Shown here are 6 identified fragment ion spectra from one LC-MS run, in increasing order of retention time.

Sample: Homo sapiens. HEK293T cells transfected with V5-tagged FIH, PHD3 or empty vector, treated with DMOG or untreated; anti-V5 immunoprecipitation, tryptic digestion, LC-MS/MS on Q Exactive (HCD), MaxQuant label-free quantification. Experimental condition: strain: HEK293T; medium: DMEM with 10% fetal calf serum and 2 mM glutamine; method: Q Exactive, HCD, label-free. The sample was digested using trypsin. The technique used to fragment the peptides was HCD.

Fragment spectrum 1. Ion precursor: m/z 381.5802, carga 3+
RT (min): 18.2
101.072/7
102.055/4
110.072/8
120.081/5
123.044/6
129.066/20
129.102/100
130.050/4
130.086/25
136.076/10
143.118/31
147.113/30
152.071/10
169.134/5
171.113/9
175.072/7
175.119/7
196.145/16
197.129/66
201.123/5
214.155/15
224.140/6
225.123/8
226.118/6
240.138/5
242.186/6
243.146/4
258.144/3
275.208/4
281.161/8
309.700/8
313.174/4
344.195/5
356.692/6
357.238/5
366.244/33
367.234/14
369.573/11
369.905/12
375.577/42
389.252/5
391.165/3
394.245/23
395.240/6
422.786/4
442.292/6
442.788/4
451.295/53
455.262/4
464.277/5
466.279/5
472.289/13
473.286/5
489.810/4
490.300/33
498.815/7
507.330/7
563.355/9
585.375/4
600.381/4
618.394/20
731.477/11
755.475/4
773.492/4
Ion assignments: y1 +K (147.113); y2 +K (275.208); y3 +N (389.252); y4 +T (490.300); y5 +K (618.394); y5++ (309.700); y6 +I (731.477); y6++ (366.244); y7++ +I (422.786); y8++ +G (451.295); b9++ (498.815); y1-H2O (129.102); y1-NH3 (130.086); y4-H2O (472.289); y5-H2O (600.381); y6-H2O++ (357.238); y8-H2O++ (442.292); b2-H2O (224.140); b2-NH3 (225.123); b3-H2O (281.161); b4-H2O (394.245); b5-H2O (507.330); b9-H2O++ (489.810); a1 (101.072); a2 (214.155); parent-H2O+++ (375.577); internal IG-CO (143.118); internal IG (171.113); internal IK (242.186); internal NK (243.146); internal KTN (344.195)
Possible sequences: {"QIGIIKTNKK": 0.99}
Mass error: +0.4 ppm
Share of listed intensity explained: 65%
Backbone bonds with an ion: 8 of 9
Observed mass: 1141.719 Da

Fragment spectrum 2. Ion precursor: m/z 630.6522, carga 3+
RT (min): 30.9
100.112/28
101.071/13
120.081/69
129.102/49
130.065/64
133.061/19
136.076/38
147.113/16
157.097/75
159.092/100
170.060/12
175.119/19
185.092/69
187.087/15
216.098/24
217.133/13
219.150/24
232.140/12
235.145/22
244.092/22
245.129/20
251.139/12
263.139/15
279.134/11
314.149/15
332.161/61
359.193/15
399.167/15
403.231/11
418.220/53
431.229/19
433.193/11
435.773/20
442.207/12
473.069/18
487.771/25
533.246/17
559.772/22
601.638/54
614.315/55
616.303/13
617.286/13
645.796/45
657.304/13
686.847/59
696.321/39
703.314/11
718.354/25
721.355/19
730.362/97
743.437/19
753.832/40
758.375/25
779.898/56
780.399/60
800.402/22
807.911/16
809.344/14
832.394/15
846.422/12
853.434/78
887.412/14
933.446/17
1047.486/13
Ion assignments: y1 +K (147.113); y8++ (487.771); y11++ +PWD (686.847); y12++ +S (730.362); y13++ +V (779.898); y14++ +F (853.434); y15+++ +P (601.638); b2 +SP (185.092); b3 +F (332.161); b4 +V (431.229); y1-H2O (129.102); y12-H2O++ (721.355); b3-H2O (314.149); a2 (157.097); internal PF-CO (217.133); internal PF (245.129); internal PWD (399.167); Q immonium (101.071); F immonium (120.081); W immonium (159.092); y13++ iso1 (780.399)
Possible sequences: {"SPFVSPWDKKEEANQK": 0.90}
Mass error: +1.5 ppm
Share of listed intensity explained: 51%
Backbone bonds with an ion: 7 of 15
Taxon: Homo sapiens
Observed mass: 1888.935 Da

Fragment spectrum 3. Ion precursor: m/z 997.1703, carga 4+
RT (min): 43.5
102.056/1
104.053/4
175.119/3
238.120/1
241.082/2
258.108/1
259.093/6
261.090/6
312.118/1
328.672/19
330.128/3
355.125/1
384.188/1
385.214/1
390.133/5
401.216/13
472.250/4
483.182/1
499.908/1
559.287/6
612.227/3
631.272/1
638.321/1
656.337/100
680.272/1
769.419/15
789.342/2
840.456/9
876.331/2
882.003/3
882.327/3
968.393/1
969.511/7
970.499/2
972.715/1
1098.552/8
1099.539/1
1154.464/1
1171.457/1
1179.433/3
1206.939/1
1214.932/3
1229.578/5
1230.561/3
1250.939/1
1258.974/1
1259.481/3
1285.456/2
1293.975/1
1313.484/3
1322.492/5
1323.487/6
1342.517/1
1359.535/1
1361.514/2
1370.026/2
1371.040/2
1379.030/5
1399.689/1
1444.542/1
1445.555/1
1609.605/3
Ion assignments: y1 +R (175.119); y3 +PE (401.216); y4 +A (472.250); y5 +S (559.287); y6 +P (656.337); y6++ (328.672); y7 +L (769.419); y7++ (385.214); y8 +A (840.456); y9 +E (969.511); y10 +E (1098.552); y11 +M (1229.578); y13 +GL (1399.689); b2 +QE (258.108); b12 (1359.535); b12++ (680.272); b22++ (1179.433); b23++ +A (1214.932); b25++ +SA (1293.975); b26++ +G (1322.492); b27++ +L (1379.030); b28++ +M (1444.542); y3-NH3 (384.188); y6-H2O (638.321); y27-NH3++ (1371.040); b2-NH3 (241.082); b3-NH3 (355.125); b4-NH3 (483.182); b5-NH3 (612.227); b8-NH3 (968.393); b10-NH3 (1154.464); b12-NH3 (1342.517); b25-NH3++ (1285.456); b26-H2O++ (1313.484); b27-H2O++ (1370.026); internal EE (259.093); internal ME (261.090); internal EAE-H2O (312.118); internal EAE (330.128); internal MEE (390.133); E immonium (102.056); M immonium (104.053)
Possible sequences: {"QENQEAEREGGMSC[Carbamidomethyl]SC[Carbamidomethyl]SSGSGEASAGLMEEALPSAPER": 0.90}
Mass error: +1.4 ppm
Share of listed intensity explained: 87%
Backbone bonds with an ion: 16 of 37
Taxon: Homo sapiens
Observed mass: 3984.652 Da

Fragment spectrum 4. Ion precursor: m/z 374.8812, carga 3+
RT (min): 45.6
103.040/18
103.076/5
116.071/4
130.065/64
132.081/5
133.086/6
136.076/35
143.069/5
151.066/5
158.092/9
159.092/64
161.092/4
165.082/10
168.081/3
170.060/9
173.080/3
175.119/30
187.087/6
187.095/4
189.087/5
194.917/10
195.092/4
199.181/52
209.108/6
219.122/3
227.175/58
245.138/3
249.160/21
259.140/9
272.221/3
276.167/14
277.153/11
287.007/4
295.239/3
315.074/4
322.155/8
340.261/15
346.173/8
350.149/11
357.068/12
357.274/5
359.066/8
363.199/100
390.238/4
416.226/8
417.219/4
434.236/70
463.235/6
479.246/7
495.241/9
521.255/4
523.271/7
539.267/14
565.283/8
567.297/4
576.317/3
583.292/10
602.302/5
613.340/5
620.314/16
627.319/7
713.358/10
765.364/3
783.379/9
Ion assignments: y1 +R (175.119); y2 +T (276.167); y3 +S (363.199); y4 +A (434.236); y5 +W (620.314); y6 +Y (783.379); b2 +LL (227.175); b3 +I (340.261); y1-NH3 (158.092); y2-NH3 (259.140); y3-NH3 (346.173); y4-H2O (416.226); y4-NH3++ (209.108); y5-H2O (602.302); y6-H2O (765.364); a2 (199.181); internal ST-CO (161.092); internal ST (189.087); internal IY-CO (249.160); internal IY (277.153); internal YW-CO (322.155); internal YW (350.149); internal LIY (390.238); internal IYW (463.235); internal LIYW (576.317); Y immonium (136.076); W immonium (159.092)
Possible sequences: {"LLIYWASTR": 0.99}
Mass error: -1.4 ppm
Share of listed intensity explained: 66%
Backbone bonds with an ion: 7 of 8
Taxon: Homo sapiens
Observed mass: 1121.622 Da

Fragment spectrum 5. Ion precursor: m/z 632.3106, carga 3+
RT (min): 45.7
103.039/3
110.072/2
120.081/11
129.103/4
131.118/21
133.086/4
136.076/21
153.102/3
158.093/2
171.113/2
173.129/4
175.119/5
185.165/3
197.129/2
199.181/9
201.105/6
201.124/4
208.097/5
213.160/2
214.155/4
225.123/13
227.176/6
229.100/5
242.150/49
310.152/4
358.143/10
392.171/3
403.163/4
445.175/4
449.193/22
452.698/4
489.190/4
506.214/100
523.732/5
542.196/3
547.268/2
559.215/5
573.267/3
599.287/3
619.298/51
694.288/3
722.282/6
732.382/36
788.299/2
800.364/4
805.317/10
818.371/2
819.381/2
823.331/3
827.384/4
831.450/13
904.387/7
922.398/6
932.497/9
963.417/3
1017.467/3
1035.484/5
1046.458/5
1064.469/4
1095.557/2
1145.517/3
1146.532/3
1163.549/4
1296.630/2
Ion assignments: y1 +R (175.119); y3 +C[Carbamidomethyl]G (392.171); y4 +G (449.193); y5 +G (506.214); y6 +I (619.298); y6++ (310.152); y7 +L (732.382); y8 +V (831.450); y9 +T (932.497); y10 +Y (1095.557); y12 +SN (1296.630); y15++ +PME (827.384); b2 +LQ (242.150); b5 +PME (599.287); b7 +SN (800.364); b8 +Y (963.417); b9 +T (1064.469); b10 +V (1163.549); y1-NH3 (158.093); y5-NH3 (489.190); b2-NH3 (225.123); b9-H2O (1046.458); a2 (214.155); internal IG (171.113); internal TV-CO (173.129); internal VL-CO (185.165); internal LI-CO (199.181); internal PM-CO (201.105); internal TV (201.124); internal VL (213.160); internal LI (227.176); internal PM (229.100); internal PME (358.143); internal PMES (445.175); internal PMESN (559.215); internal PMESNY (722.282); Y immonium (136.076)
Possible sequences: {"LQPMESNYTVLIGGC[Carbamidomethyl]GR": 0.99}
Mass error: +1.2 ppm
Share of listed intensity explained: 77%
Backbone bonds with an ion: 11 of 16
Taxon: Homo sapiens
Observed mass: 1893.910 Da

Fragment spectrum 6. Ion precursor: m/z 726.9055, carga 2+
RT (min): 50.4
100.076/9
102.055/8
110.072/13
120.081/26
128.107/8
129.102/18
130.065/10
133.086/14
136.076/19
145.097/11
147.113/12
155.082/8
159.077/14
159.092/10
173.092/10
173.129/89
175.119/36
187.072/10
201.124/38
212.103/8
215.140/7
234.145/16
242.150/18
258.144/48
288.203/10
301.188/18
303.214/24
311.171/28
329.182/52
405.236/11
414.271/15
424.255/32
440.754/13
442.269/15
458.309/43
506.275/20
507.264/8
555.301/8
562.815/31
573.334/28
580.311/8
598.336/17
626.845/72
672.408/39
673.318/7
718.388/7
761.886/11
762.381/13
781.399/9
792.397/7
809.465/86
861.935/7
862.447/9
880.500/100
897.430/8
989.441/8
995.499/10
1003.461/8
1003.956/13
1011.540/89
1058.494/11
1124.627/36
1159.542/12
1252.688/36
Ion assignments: y1 +R (175.119); y2 +I (288.203); y4 +AV (458.309); y5 +D (573.334); y6 +V (672.408); y7 +H (809.465); y7++ (405.236); y8 +A (880.500); y8++ (440.754); y9 +M (1011.540); y9++ (506.275); y10 +L (1124.627); y10++ (562.815); y11++ +A (598.336); y12 +G (1252.688); y12++ (626.845); b2 +SI (201.124); b3 +G (258.144); b4 +A (329.182); b5 +L (442.269); b8 +MAH (781.399); b10 +VD (995.499); b4-H2O (311.171); b5-H2O (424.255); b6-H2O (555.301); a2 (173.129); a4 (301.188); a5 (414.271); parent-NH3++ (718.388); internal DA-CO (159.077); internal DA (187.072); internal IGA (242.150); H immonium (110.072)
Possible sequences: {"SIGALMAHVDAVIR": 0.99}
Mass error: +3.1 ppm
Share of listed intensity explained: 76%
Backbone bonds with an ion: 11 of 13
Taxon: Homo sapiens
Observed mass: 1451.796 Da